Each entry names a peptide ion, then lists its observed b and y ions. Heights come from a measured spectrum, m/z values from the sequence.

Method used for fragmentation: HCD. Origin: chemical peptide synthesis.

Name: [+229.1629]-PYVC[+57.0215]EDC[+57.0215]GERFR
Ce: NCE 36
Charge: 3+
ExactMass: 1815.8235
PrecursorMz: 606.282
m/z       I(rel)    Ion
175.119   400       y1
239.648   160       y3++
304.169   20        y4++
322.187   110       y2
332.680   30        y5++
412.695   999       y6++
470.209   140       y7++
478.288   50        y3
490.286   350       b2
589.355   380       b3
614.745   40        y9++
664.280   50        y10++
745.811   70        y11++
748.329   90        b10++
749.385   130       b4
824.383   100       y6
878.428   110       b5
993.455   310       b6
1228.483  40        y9

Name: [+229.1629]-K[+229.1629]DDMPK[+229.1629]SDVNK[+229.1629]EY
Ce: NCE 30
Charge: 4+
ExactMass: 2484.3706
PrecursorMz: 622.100
m/z       I(rel)    Ion
294.218   30        b1++
351.731   390       b2++
409.245   799       b3++
468.283   30        b6+++
474.765   110       b4++
513.292   10        y9+++
535.636   999       b8+++
568.658   60        b9+++
606.673   50        b10+++
668.382   40        y3
702.455   10        b2
725.759   20        b11+++
769.435   130       y9++
782.425   50        y4
802.950   30        b8++
817.482   30        b3
834.955   260       y10++
881.493   200       y5
892.469   100       y11++
949.982   20        y12++
996.520   20        y6
1083.552  10        y7

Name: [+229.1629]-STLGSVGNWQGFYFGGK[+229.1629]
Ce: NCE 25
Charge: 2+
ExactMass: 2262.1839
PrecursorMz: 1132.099
m/z       I(rel)    Ion
490.319   10        y3
531.334   10        b3
637.387   10        y4
774.456   20        b6
1004.540  10        y7
1131.600  90        b9
1132.599  999       y8